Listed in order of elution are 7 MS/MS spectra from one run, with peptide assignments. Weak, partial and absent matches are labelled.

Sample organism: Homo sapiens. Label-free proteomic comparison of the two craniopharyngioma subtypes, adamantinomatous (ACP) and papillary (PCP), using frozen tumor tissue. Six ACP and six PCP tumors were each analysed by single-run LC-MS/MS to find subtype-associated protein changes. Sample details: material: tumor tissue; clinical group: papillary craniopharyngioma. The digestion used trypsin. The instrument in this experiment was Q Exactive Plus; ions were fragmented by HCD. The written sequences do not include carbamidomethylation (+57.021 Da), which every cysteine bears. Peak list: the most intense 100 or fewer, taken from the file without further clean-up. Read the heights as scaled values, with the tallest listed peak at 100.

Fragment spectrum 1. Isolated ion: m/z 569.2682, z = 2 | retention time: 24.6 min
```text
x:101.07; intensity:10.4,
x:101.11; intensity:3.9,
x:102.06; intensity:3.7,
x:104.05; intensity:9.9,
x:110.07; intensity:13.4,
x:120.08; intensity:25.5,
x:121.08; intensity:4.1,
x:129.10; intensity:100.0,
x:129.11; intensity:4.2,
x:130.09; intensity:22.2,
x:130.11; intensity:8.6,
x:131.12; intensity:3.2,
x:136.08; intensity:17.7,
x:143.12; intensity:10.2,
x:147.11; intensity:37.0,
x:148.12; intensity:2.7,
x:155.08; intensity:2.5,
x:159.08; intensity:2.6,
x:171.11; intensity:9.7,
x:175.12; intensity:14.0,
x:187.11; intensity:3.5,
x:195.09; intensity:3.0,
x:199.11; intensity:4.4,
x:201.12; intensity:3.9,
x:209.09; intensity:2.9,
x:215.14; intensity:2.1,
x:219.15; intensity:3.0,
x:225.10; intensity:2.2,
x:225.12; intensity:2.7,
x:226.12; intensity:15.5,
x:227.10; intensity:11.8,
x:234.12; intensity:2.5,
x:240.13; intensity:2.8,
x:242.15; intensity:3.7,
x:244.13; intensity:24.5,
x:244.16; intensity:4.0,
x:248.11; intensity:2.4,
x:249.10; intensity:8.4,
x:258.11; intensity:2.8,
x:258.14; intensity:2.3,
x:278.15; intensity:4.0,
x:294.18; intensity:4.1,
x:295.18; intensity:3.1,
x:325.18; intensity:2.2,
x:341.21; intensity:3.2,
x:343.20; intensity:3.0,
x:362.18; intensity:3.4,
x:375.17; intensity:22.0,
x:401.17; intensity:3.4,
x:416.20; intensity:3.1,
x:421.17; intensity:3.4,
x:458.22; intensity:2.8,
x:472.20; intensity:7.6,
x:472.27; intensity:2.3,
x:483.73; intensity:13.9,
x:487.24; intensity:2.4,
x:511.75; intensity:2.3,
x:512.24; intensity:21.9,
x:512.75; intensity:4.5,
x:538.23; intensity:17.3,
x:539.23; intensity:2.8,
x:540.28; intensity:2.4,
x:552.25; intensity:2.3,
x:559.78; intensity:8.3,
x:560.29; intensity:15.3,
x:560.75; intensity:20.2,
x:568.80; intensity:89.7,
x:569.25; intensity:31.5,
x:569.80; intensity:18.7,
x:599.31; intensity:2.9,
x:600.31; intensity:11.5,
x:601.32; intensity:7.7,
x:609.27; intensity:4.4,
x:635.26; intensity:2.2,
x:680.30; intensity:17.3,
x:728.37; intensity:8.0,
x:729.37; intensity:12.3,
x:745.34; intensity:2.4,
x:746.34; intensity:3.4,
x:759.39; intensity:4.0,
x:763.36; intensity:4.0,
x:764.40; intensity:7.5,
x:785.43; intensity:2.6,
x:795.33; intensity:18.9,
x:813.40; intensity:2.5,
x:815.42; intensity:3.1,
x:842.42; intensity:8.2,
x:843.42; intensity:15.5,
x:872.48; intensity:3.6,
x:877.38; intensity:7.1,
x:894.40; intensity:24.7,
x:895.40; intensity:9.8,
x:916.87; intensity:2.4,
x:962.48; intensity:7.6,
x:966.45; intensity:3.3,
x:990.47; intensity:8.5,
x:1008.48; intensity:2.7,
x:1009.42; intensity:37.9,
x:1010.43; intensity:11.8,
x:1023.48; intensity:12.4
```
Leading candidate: KDVDAAYMN(-17.03)K - likely
Precursor neutral mass: 1136.522 Da
Fragment assignments: a1 101.11, imm M 104.05, y1-H2O 129.10, y1-NH3 130.09, y1-H2O iso1 130.11, imm Y 136.08, y1 147.11, y1 iso1 148.12, b2-H2O 226.12, b2-NH3 227.10, b2 244.13, DAA internal 258.11, b3-H2O 325.18, b3 343.20, y3 375.17, DAAY internal 421.17, b4 458.22, y4 538.23, y4 iso1 539.23, precursor-NH3 2+ 560.75, y5 609.27, y6 680.30, b7-H2O 745.34, b7-NH3 746.34, b7 763.36, y7 795.33, b8-NH3 877.38, b8 894.40, y9 1009.42, y9 iso1 1010.43

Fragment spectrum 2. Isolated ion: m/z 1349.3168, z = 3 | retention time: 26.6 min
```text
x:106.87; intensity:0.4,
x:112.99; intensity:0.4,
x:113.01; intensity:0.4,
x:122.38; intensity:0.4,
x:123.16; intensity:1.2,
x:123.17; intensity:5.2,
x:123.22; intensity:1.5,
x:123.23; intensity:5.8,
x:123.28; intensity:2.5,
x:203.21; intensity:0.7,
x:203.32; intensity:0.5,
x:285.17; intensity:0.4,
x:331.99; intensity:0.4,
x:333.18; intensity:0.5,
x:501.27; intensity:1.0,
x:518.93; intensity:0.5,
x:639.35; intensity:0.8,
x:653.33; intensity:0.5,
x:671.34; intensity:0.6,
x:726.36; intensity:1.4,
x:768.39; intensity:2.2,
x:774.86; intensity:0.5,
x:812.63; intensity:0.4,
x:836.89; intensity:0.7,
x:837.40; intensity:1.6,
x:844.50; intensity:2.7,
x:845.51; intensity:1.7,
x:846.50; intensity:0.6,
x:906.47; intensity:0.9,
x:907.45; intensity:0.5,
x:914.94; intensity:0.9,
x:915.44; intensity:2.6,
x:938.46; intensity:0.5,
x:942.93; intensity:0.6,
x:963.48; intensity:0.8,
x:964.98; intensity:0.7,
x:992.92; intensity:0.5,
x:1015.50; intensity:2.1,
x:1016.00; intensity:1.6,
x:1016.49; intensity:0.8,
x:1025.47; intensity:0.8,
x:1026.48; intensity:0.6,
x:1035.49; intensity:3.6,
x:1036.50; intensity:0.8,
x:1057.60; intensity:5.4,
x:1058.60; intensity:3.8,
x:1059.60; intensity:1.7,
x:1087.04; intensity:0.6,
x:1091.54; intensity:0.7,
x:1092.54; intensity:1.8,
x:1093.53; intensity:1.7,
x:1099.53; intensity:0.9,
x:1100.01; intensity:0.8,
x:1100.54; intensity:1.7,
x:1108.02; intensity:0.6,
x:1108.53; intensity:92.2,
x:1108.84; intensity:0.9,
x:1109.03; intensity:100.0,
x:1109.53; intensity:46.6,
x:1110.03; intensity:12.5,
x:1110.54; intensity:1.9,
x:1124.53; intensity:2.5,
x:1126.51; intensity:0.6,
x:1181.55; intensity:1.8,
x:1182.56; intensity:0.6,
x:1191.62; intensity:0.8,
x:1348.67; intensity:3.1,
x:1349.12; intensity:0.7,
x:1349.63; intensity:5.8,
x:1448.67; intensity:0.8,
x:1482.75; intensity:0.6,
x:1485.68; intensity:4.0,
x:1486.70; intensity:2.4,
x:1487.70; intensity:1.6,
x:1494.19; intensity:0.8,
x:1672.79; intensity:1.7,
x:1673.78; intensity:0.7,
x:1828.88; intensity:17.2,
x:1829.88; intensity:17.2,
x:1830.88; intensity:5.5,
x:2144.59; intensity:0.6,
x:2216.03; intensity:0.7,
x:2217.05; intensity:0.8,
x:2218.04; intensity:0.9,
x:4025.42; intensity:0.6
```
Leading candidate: MDTGVEVSDIGSQDAPIILSDSEEEEMIILEPDKNPK via the M+2 peak - possible
Precursor neutral mass: 4044.929 Da (M+2 peak)
Fragment assignments: y15 2+ 907.45, y19-H2O 2+ 1099.53, y19-NH3 2+ 1100.01, y19 2+ 1108.53, y19 2+ iso1 1109.03, y19 2+ iso2 1109.53, y19 2+ iso3 1110.03, b18 1828.88, b18 iso1 1829.88, b18 iso2 1830.88, y19 2216.03

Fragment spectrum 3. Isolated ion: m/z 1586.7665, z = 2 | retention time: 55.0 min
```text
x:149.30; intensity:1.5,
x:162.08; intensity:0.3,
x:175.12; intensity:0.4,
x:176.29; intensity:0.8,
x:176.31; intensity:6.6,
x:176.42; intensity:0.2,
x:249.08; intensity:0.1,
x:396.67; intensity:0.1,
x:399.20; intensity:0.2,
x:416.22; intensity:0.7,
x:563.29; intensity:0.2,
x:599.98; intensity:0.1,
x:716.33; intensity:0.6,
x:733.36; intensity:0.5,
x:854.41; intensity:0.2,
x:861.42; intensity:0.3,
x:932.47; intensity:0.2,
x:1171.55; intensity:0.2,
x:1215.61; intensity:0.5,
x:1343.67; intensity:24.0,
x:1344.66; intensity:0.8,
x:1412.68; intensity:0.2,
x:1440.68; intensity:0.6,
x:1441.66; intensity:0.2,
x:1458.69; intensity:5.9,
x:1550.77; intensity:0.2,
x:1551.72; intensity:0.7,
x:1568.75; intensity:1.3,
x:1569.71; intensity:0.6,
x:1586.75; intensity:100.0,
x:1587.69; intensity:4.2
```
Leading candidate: SDFDMAYERGRISVSLQEEASGGSLAAPAR via the M+2 peak - possible
Precursor neutral mass: 3171.518 Da (M+2 peak)
Fragment assignments: y1 175.12, y13 1215.61, y14 1343.67, b12 1441.66

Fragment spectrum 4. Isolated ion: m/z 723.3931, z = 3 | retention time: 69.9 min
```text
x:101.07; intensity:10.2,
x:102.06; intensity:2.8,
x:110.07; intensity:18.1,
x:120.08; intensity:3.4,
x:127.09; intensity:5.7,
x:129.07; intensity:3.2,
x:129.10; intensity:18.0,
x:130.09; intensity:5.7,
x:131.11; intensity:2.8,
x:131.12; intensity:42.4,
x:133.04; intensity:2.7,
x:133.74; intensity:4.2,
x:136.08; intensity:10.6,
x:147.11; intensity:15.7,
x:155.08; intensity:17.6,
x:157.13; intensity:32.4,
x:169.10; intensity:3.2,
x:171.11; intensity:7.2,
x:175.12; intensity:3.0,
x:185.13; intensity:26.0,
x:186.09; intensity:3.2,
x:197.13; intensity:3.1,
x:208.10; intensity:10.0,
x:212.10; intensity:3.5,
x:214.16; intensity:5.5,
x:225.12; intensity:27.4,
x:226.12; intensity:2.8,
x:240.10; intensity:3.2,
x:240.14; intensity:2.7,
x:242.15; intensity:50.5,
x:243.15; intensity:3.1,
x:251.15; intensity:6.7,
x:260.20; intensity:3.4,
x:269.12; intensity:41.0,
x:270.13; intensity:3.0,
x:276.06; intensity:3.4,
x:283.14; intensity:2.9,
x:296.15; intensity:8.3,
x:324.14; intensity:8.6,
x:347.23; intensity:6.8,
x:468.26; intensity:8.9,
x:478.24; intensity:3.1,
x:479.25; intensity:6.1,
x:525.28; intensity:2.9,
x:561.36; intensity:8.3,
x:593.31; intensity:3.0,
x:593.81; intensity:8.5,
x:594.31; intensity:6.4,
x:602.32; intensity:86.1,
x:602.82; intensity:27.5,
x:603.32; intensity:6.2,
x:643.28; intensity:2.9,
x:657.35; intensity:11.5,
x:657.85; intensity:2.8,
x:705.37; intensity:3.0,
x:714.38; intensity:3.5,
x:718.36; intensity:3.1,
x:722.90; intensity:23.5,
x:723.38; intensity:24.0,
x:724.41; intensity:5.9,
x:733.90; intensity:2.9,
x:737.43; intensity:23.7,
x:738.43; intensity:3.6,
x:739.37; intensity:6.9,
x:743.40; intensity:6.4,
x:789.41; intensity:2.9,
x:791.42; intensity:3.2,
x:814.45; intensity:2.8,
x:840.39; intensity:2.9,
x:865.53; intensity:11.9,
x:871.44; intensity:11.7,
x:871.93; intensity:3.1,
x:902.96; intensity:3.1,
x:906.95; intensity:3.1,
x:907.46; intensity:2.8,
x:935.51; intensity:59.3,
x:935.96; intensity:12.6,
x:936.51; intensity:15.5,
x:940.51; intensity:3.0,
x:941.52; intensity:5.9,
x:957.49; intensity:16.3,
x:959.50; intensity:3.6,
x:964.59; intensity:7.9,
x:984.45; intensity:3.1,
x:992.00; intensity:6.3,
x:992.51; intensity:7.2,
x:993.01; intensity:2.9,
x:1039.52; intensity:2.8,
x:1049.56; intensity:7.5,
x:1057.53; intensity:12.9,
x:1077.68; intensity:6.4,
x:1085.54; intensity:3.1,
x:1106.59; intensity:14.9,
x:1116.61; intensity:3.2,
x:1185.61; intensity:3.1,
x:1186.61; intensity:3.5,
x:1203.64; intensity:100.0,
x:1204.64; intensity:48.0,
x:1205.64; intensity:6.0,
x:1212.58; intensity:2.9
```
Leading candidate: ALLGACDCTQIVKPSGVHLK via the M+1 peak - probable
Modified residues: only the fixed ones | Share of listed intensity explained: 20% | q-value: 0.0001 | Organism: Homo sapiens | Precursor neutral mass: 2167.157 Da (M+1 peak)
Fragment assignments: imm Q 101.07, imm H 110.07, y1-H2O 129.10, y1-NH3 130.09, imm C(cam) 133.04, y1 147.11, a2 157.13, b2 185.13, y2 260.20, y13 2+ 733.90, y7 737.43, y7 iso1 738.43, y14 2+ 791.42, y8 865.53, y15 2+ 871.44, y16 2+ 906.95, y9 964.59, y18 2+ 992.00, y18 2+ iso1 992.51, y18 2+ iso2 993.01, y10 1077.68

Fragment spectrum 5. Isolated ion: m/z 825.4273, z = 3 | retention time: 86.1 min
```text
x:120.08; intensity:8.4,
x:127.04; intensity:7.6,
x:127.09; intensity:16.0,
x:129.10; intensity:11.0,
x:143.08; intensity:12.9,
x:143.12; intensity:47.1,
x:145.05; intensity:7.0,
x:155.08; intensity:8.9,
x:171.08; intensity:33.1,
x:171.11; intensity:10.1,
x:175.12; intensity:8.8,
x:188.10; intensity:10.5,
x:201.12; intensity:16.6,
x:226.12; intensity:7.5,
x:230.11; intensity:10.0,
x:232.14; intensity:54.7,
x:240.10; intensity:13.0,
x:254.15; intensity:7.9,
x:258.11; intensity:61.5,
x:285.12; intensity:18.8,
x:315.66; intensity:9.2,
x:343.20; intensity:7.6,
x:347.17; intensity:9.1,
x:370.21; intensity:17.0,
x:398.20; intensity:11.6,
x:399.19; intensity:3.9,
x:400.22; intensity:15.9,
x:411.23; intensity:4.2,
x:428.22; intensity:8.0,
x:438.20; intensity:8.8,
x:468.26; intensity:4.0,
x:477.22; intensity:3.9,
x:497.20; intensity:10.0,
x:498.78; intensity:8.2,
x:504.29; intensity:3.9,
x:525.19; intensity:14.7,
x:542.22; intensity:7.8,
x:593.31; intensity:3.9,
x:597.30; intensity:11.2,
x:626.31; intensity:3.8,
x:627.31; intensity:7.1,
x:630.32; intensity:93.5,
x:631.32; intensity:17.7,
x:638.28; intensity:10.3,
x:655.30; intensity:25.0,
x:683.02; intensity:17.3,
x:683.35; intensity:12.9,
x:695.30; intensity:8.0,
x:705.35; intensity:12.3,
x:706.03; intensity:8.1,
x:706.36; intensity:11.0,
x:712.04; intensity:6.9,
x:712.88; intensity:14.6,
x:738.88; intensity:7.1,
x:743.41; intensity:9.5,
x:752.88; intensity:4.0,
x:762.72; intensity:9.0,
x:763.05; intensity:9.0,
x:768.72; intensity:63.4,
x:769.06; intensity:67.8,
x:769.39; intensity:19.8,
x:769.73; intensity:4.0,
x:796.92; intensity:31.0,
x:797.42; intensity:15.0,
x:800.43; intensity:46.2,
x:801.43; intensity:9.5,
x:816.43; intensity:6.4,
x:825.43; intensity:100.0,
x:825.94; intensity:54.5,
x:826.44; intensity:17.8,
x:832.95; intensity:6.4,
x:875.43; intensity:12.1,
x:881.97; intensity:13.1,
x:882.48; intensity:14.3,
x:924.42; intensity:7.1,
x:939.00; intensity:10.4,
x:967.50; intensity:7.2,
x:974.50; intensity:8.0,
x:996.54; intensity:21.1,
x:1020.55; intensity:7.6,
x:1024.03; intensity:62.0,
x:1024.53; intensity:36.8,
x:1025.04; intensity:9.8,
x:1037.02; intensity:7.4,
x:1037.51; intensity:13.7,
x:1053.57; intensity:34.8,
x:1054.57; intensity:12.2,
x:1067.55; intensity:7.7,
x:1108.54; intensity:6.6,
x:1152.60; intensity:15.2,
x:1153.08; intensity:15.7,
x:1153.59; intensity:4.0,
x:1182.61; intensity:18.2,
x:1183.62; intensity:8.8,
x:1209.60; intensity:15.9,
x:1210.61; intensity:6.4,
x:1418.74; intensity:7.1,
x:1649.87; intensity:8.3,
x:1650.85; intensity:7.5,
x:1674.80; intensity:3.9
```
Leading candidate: unknown
Precursor neutral mass: 2473.260 Da

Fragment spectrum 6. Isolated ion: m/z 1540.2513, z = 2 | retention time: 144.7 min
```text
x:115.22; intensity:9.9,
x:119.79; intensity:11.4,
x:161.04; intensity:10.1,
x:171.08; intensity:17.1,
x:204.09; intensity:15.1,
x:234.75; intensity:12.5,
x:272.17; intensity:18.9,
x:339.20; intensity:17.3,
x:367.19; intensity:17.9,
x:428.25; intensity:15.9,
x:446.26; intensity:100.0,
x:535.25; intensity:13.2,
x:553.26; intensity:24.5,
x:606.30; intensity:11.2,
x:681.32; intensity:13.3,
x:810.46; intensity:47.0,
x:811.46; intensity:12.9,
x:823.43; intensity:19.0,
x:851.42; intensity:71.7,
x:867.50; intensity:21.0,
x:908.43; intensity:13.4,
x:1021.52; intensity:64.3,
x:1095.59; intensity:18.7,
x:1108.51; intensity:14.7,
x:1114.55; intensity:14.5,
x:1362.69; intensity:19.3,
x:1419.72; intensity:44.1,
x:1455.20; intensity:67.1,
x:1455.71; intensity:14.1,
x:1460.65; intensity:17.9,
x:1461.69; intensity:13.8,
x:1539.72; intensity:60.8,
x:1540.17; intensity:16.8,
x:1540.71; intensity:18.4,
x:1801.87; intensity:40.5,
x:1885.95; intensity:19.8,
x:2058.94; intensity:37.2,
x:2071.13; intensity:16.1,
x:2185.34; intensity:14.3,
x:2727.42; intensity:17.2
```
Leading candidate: GIP(+15.99)GPVGEQGLP(+15.99)GSP(+15.99)GPDGP(+15.99)PGPMGPP(+15.99)GLP(+15.99)GLK - unlikely; alternatively GIP(+15.99)GPVGEQGLP(+15.99)GSP(+15.99)GPDGPP(+15.99)GPMGP(+15.99)P(+15.99)GLPGLK - unlikely
Precursor neutral mass: 3078.488 Da
Fragment assignments under the best match: P(+15.99)G internal 171.08, P(+15.99)GPV internal 367.19, P(+15.99)GPVGE internal 553.26, y8 810.46, y8 iso1 811.46, a9 823.43, b9 851.42, y9 867.50, b10 908.43, b11 1021.52, y11 1095.59, y14 1362.69, y15 1419.72, y31 2+ 1455.20, y19 1801.87, y22 2058.94

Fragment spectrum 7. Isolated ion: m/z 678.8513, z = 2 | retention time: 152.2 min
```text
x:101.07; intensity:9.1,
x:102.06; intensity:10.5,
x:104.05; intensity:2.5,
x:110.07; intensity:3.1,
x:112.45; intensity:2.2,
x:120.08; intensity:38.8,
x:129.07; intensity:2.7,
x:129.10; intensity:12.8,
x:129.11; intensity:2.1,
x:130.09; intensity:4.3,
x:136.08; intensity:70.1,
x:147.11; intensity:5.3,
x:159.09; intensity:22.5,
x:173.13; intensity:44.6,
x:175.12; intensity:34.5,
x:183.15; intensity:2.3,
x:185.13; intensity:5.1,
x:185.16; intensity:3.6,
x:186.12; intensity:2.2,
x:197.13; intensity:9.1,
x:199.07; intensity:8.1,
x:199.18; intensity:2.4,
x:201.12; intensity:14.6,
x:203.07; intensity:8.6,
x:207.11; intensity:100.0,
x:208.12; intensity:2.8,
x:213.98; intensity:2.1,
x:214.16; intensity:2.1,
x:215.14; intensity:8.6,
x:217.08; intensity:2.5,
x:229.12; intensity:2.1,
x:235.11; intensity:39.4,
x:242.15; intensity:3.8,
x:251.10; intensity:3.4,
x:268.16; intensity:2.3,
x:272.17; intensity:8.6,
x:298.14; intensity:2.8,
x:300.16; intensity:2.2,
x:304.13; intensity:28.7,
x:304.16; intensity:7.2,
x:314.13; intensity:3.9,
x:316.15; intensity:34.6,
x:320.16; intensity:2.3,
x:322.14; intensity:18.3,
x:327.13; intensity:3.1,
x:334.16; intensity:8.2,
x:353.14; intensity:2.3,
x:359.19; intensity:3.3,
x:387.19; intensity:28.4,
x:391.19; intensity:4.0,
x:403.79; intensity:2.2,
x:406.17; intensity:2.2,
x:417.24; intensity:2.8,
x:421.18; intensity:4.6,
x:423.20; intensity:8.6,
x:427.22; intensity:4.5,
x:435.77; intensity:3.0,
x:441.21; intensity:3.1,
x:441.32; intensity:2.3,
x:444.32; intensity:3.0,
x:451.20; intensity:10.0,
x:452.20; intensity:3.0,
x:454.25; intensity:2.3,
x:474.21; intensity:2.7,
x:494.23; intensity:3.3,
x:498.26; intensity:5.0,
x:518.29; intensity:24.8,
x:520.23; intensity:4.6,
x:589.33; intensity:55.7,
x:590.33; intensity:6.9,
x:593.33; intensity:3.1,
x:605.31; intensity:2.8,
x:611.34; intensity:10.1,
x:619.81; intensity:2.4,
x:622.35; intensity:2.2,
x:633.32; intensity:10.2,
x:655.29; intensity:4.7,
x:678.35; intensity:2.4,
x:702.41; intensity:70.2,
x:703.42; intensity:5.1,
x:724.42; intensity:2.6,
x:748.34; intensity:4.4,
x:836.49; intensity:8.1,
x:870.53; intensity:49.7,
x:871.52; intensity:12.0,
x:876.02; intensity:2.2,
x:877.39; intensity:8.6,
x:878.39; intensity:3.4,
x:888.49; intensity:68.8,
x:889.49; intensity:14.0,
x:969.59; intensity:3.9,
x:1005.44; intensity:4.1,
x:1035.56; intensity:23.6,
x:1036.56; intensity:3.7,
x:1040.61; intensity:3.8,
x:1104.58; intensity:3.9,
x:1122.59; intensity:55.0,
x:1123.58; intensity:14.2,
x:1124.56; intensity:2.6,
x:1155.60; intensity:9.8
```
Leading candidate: AYSFWLATIER - confident
Modified residues: none | Precursor mass error: +0.5 ppm | Share of listed intensity explained: 64% | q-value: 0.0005 | Organism: Homo sapiens | Precursor neutral mass: 1355.688 Da | Peptide ends: one end was not made by the enzyme
Fragment assignments: imm E 102.06, imm F 120.08, imm Y 136.08, imm W 159.09, y1 175.12, LA internal 185.13, TI-H2O internal 197.13, a2 207.11, a2 iso1 208.12, TI internal 215.14, b2 235.11, YS internal 251.10, b3-H2O 304.13, y2 304.16, b3 322.14, FW internal 334.16, y3 417.24, SFW internal 421.18, b4-H2O 451.20, b4-H2O iso1 452.20, y4 518.29, y5 589.33, y5 iso1 590.33, b5 655.29, y6 702.41, y6 iso1 703.42, y7 888.49, y7 iso1 889.49, y8 1035.56, y8 iso1 1036.56, y9-H2O 1104.58, y9 1122.59, y9 iso1 1123.58